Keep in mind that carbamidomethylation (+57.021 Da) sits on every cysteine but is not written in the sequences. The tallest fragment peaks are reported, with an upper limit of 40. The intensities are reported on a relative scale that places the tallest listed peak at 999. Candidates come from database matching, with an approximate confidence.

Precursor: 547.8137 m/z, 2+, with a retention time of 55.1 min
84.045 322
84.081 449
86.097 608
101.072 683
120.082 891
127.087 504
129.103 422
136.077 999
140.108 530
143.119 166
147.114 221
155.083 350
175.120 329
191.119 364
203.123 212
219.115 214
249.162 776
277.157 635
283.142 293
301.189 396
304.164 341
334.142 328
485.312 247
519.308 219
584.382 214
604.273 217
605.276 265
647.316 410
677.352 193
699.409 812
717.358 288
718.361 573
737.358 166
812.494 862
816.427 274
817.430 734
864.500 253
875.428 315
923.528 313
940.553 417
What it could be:
* GPQIDVK(prop)GPK (0.45)
* GPQLDVK(prop)GPK (0.45)
Leucine and isoleucine cannot be told apart here.
Measured neutral mass: 1093.613 Da
Peak annotations (first sequence): 147.114 = y(1) +K, 301.189 = y(3) +GP, 485.312 = y(4) +K(prop), 584.382 = y(5) +V, 699.409 = y(6) +D, 812.494 = y(7) +I, 940.553 = y(8) +Q, 519.308 = y(9)²⁺ +P, 155.083 = b(2) +GP, 283.142 = b(3) +Q, 129.103 = y(1)-H2O, 923.528 = y(8)-NH3, 127.087 = a(2), 84.045 = immonium Q-NH3, 84.081 = immonium K-NH3, 86.097 = immonium L/I, 101.072 = immonium Q

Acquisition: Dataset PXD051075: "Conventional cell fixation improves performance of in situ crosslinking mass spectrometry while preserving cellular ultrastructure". The study covers Escherichia coli and Homo sapiens. Experimental condition: strain: A549; material: cells; treatment: no fixation; dose: 1 mM labeling reagent; time: 30 min labeling; medium: Ham's F-12K with 10% FBS. The enzyme used for digestion was trypsin. Mass spectrometer: Orbitrap Eclipse. Fragmentation method: HCD.